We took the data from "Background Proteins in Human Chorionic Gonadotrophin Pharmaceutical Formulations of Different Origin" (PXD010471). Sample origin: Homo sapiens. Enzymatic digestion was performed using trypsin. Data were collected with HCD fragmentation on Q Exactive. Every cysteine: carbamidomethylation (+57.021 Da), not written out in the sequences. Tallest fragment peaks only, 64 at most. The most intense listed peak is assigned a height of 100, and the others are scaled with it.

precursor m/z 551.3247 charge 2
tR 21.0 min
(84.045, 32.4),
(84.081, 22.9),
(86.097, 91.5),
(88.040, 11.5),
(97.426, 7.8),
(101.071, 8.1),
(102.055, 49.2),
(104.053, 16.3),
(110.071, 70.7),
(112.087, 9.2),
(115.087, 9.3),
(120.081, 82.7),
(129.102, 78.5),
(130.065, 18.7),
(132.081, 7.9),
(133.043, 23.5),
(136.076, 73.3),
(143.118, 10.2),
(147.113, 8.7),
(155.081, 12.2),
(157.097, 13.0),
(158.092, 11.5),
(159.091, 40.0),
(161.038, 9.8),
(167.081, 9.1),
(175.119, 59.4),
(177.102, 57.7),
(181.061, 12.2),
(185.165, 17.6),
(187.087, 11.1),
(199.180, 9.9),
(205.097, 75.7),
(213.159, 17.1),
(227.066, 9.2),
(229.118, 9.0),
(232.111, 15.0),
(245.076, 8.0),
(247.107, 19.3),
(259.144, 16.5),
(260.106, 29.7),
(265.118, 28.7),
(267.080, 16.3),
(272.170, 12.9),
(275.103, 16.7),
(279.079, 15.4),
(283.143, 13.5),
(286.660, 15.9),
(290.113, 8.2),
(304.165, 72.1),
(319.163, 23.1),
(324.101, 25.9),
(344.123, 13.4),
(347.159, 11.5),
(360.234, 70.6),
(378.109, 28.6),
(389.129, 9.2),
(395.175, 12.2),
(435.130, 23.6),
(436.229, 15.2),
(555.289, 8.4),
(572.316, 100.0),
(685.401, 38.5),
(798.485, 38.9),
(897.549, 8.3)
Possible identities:
- GFVLLPDGKR | 99%
Mass error: +0.6 ppm
Backbone bonds with an ion: 6 of 9
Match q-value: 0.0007
Neutral mass: 1100.635 Da
Residues the ladder does not order: G1-F2, P6-D7, G8-K9
Labelled peaks:
mz,ion
84.081,imm K-NH3
86.097,imm L/I
88.040,imm D
112.087,imm R-NH3
120.081,imm F
158.092,y1-NH3
175.119,y1
177.102,a2
185.165,int(VL-CO)
187.087,b2-H2O
205.097,b2
213.159,int(VL)
286.660,y5++
304.165,b3
360.234,y3
555.289,y5-NH3
572.316,y5
685.401,y6
798.485,y7
897.549,y8